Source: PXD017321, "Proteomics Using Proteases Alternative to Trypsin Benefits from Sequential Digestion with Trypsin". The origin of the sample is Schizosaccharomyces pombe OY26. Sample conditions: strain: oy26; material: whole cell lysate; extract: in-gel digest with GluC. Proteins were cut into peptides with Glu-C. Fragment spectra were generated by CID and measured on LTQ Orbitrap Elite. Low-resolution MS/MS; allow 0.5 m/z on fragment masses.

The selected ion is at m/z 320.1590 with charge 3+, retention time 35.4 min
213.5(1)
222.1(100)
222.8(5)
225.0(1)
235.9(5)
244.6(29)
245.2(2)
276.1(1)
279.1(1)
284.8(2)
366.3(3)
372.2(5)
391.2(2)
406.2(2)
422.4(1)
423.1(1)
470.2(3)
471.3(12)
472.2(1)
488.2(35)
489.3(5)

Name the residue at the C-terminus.
E, that is, glutamate.

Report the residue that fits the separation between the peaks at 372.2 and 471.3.
Difference 99.1, in line with valine (V) (residue mass 99.1).

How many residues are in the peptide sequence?
8 residues long.

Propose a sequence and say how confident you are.
SHFVPKDE, near certain

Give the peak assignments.
488.2 y4 | 244.6 y4(2+) | 471.3 b4 | 489.3 y4 13C | 372.2 b3 | 470.2 y4-H2O | 284.8 b5(2+) | 472.2 b4 13C

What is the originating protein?
ATP-dependent 6-phosphofructokinase (pfk1, O42938), residues 575 to 582.